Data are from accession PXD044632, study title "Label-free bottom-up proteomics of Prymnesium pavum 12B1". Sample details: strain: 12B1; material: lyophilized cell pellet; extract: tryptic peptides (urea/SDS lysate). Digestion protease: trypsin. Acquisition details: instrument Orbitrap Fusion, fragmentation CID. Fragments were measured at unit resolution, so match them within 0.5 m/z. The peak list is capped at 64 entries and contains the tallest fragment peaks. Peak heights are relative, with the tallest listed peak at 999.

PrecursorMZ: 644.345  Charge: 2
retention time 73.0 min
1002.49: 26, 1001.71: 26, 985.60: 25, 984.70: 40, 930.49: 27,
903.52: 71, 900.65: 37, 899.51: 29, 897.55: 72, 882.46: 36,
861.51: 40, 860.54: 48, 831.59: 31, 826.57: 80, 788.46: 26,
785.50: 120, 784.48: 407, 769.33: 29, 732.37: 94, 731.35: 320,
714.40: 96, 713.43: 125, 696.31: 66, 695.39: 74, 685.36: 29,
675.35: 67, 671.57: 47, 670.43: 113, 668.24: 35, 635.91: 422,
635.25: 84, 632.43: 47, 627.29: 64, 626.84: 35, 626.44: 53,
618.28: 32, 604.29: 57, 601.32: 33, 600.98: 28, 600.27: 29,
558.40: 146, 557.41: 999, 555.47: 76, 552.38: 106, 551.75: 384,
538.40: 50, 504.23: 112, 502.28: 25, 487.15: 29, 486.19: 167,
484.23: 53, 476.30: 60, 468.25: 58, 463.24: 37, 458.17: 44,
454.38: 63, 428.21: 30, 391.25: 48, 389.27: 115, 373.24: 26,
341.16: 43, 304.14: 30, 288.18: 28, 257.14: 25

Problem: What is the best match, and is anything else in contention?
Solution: SSESINIPATLR
Chance of being right: 0.99

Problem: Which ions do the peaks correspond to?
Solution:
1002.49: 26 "n/a", 1001.71: 26 "n/a", 985.60: 25 "n/a", 984.70: 40 "n/a", 930.49: 27 "n/a",
903.52: 71 "n/a", 900.65: 37 "n/a", 899.51: 29 "b9", 897.55: 72 "y8", 882.46: 36 "b9-NH3",
861.51: 40 "n/a", 860.54: 48 "n/a", 831.59: 31 "n/a", 826.57: 80 "n/a", 788.46: 26 "n/a",
785.50: 120 "y7 iso1", 784.48: 407 "y7", 769.33: 29 "n/a", 732.37: 94 "b7 iso1", 731.35: 320 "b7",
714.40: 96 "n/a", 713.43: 125 "b7-H2O", 696.31: 66 "n/a", 695.39: 74 "n/a", 685.36: 29 "n/a",
675.35: 67 "n/a", 671.57: 47 "y6 iso1", 670.43: 113 "y6", 668.24: 35 "n/a", 635.91: 422 "n/a",
635.25: 84 "precursor-H2O²⁺", 632.43: 47 "n/a", 627.29: 64 "n/a", 626.84: 35 "n/a", 626.44: 53 "n/a",
618.28: 32 "b6", 604.29: 57 "n/a", 601.32: 33 "n/a", 600.98: 28 "n/a", 600.27: 29 "b6-H2O",
558.40: 146 "y5 iso1", 557.41: 999 "y5", 555.47: 76 "n/a", 552.38: 106 "n/a", 551.75: 384 "n/a",
538.40: 50 "n/a", 504.23: 112 "b5", 502.28: 25 "n/a", 487.15: 29 "b5-H2O iso1", 486.19: 167 "b5-H2O",
484.23: 53 "n/a", 476.30: 60 "a5", 468.25: 58 "n/a", 463.24: 37 "n/a", 458.17: 44 "n/a",
454.38: 63 "n/a", 428.21: 30 "n/a", 391.25: 48 "b4", 389.27: 115 "y3", 373.24: 26 "b4-H2O",
341.16: 43 "n/a", 304.14: 30 "b3", 288.18: 28 "y2", 257.14: 25 "n/a"

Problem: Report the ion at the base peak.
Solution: m/z 557.41 corresponds to y5, i.e. the last 5 residues (PATLR), charge 1+.